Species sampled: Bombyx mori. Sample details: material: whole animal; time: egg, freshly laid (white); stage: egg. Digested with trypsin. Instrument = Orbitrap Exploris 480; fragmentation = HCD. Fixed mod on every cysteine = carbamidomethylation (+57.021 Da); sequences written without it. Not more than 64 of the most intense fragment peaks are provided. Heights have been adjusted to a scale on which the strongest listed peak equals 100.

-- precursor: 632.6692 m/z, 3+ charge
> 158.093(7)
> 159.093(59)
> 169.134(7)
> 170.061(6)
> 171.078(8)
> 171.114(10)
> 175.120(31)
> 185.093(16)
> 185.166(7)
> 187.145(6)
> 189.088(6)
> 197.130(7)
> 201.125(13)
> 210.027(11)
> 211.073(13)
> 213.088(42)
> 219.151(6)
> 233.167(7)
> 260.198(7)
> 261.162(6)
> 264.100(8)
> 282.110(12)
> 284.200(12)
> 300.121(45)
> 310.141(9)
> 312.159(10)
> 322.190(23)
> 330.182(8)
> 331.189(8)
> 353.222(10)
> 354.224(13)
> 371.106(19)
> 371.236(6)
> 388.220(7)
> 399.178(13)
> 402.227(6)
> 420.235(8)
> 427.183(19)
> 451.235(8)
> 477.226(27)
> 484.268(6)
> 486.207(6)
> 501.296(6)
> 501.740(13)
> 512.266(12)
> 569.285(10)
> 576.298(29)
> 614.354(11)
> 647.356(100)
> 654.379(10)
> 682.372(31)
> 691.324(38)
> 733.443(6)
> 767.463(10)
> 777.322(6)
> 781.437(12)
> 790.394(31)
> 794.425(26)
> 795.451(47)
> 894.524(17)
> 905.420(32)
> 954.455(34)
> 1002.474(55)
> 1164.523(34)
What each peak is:
1002.474 y9
795.451 b8
691.324 y6
905.420 y8
175.120 y1
682.372 b7
790.394 y7
576.298 y5
477.226 y4
427.183 int. PDVD
894.524 b9
501.740 y9²⁺
399.178 b4
512.266 b5
284.200 int. IGI
654.379 a7
312.159 int. VPD
569.285 b6
767.463 a8
158.093 y1-NH3
484.268 a5
Putative peptide: GFGHIGILVPDVDVACAR - 0.99
Modified residues: only the fixed ones
Theoretical neutral mass: 1894.9724 Da
Mass error: +7.1 ppm
Bonds covered: 12 of 17
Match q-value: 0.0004
Taxon: Bombyx mori
Residues whose order the peaks leave open: G1-H4, A15-A17